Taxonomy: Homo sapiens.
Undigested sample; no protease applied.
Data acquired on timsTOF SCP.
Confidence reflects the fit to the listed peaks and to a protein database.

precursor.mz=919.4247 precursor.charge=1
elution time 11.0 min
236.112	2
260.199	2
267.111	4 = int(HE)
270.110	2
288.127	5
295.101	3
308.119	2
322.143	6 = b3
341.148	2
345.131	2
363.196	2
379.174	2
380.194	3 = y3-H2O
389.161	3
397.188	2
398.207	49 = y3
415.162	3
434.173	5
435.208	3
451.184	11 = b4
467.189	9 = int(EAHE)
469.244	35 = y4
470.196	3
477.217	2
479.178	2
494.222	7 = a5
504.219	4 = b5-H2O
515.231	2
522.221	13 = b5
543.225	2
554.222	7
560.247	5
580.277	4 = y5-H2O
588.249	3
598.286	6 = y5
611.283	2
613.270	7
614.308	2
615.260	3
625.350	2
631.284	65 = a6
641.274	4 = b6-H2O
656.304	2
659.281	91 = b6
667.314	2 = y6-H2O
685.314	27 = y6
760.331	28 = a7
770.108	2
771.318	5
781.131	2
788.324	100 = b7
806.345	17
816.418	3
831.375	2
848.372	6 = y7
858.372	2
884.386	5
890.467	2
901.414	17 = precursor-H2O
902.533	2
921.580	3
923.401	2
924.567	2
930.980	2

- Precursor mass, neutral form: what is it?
  That works out to 918.417 Da: (m/z − 1.00728) × 1.

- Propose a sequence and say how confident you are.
  1. AYSEAHEI	0.99

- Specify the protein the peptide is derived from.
  14-3-3 protein gamma (YWHAG, P61981), residues 153 to 160.

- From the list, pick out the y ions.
  y3, y4, y5, y6 and y7.